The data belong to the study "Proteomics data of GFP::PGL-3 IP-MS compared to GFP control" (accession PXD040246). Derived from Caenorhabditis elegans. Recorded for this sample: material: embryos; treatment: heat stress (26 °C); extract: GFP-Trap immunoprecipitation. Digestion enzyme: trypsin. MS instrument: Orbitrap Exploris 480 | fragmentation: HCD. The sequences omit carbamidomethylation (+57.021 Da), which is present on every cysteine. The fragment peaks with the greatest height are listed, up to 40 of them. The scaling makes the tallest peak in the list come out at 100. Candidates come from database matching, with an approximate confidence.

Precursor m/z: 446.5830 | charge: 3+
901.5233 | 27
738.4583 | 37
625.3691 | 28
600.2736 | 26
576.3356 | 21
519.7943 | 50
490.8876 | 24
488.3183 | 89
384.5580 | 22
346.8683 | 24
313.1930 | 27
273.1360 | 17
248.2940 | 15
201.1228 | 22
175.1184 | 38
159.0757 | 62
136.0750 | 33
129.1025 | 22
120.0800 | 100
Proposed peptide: DALHYIHSLLR (prob. 99%)
Formula: C61H96N18O16 | Monoisotopic mass: 1336.7252 Da | Error: +1.5 ppm | Intensity explained: 70% | Backbone bonds with an ion: 7 of 10 | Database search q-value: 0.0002 | Taxon: Caenorhabditis elegans
Peak assignments:
136.0750  Y immonium
159.0757  a2
175.1184  y1
201.1228  internal SL
313.1930  y5^2+
346.8683  y8^3+
384.5580  y9^3+
488.3183  y4
519.7943  y8^2+
576.3356  y9^2+
600.2736  b5
738.4583  y6
901.5233  y7